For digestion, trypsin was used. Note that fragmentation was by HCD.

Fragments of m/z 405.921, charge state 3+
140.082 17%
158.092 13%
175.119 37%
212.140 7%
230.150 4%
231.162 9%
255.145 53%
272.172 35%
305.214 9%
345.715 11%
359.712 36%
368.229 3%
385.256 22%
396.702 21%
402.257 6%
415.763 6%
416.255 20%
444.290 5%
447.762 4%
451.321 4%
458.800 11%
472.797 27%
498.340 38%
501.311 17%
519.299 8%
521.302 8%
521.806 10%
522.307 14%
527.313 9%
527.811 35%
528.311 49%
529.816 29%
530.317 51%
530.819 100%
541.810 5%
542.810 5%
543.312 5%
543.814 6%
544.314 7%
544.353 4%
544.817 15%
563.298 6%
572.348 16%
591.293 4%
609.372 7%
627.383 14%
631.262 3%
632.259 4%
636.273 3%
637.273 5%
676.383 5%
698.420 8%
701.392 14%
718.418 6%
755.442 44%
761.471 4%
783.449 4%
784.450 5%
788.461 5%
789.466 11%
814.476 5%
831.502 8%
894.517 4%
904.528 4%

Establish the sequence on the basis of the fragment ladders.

Since the precursor at m/z 405.921 has charge 3+, its neutral mass is 1214.741 Da.

y ions read from the C-terminal end; the starting point is water plus a proton (19.018):
y1 175.119: +156.101 = R
y2 272.172: +97.053 = P
y3 385.256: +113.084 = L/I
y4 498.340: +113.084 = L/I
y5 627.383: +129.043 = E
y6 698.420: +71.037 = A
y7 755.442: +57.022 = G
Remaining mass between the last y ion and MH+: 460.31 = R with the terminal +304.21

Series: b; read from: N-terminus; start: a proton (1.007):
b(n) 718.418: +717.411 = residues left unassigned
b(n) 831.502: +113.084 = L/I
From the end of the b ladder to the whole peptide (MH+, less water): 366.24 = residues left unassigned

Calculated mass 1214.742 Da; matched peptide [TMTpro]-RGAEILPR. The steps do not tell L from I, so the letters chosen there are not shown by the ladders.

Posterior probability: 99%
Peak annotations:
y1-NH3: 158.09
y1: 175.12
b1(2+): 231.16
y2-NH3: 255.15
y2: 272.17
tag ion: 305.21
b4(2+): 359.71
y3-NH3: 368.23
y3: 385.26
b5(2+): 416.26
b6(2+): 472.80
y4: 498.34
b2-NH3: 501.31
b3-NH3: 572.35
y5-H2O: 609.37
y5: 627.38
y6: 698.42
b4-NH3: 701.39
b4: 718.42
y7: 755.44
b5-NH3: 814.48
b5: 831.50